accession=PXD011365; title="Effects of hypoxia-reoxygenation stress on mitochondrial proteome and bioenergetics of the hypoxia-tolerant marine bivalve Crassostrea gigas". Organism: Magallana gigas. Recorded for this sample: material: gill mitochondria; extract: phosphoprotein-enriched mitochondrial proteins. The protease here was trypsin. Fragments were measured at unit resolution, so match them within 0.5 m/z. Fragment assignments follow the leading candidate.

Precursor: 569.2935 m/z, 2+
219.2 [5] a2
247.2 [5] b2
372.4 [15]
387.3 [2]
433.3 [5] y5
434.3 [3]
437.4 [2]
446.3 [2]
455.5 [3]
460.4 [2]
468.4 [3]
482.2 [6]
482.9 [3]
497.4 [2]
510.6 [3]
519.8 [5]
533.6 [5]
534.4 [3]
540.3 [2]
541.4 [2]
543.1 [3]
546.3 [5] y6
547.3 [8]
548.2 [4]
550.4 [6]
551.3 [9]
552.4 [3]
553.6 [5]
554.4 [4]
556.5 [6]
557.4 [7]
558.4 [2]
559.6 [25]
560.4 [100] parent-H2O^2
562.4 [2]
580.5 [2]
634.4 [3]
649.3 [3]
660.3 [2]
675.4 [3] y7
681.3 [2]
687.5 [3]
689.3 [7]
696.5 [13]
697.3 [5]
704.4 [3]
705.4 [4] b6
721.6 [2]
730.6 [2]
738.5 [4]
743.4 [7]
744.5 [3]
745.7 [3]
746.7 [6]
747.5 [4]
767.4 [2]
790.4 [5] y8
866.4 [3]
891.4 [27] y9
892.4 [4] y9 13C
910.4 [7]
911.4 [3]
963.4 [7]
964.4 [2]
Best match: VFTDELGGATK
Confidence in the match: very strong, 99%
PTMs: none; Error: +1.0 ppm; Intensity explained: 40%; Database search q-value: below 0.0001; Measured neutral mass: 1136.572 Da; Order not shown by the fragments: V1-F2, G7-K11